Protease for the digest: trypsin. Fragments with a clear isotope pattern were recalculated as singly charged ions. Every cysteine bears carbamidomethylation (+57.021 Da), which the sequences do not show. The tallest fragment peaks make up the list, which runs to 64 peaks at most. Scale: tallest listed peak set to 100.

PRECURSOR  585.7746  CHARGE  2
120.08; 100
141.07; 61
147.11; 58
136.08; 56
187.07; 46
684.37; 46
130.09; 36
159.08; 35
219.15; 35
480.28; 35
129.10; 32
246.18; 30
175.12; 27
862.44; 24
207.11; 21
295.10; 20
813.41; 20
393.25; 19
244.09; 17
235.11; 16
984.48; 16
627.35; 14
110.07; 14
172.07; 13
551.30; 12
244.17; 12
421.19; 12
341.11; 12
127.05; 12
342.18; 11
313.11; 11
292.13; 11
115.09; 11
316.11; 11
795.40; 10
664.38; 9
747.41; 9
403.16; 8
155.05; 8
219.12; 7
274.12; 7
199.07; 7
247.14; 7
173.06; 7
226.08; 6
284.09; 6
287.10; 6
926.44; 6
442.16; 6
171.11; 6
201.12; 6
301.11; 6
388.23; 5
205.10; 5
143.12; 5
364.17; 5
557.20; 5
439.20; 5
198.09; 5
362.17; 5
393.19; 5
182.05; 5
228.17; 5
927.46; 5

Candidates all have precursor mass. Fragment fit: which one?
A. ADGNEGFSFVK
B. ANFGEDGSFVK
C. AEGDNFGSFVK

It's A: ADGNEGFSFVK. For the b and y ions, the match counts are 11 for A, 4 for B and 5 for C.

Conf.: 0.99
Fragment ions: 120.08 immonium F; 147.11 y(1)+; 187.07 b(2)+; 684.37 y(6)+; 130.09 y(1)-NH3+; 159.08 a(2)+; 219.15 int. FV-CO; 480.28 y(4)+; 129.10 y(1)-H2O+; 246.18 y(2)+; 207.11 int. FS-CO; 813.41 y(7)+; 393.25 y(3)+; 244.09 b(3)+; 235.11 int. FS; 984.48 y(9)+; 627.35 y(5)+; 172.07 int. GN; 341.11 b(4)-NH3+; 292.13 int. GFS; 795.40 y(7)-H2O+; 274.12 int. GFS-H2O; 247.14 int. FV; 173.06 int. DG; 226.08 b(3)-H2O+; 287.10 int. DGN; 301.11 int. GNE; 205.10 int. GF; 439.20 int. GFSF; 228.17 y(2)-H2O+; 927.46 y(8)+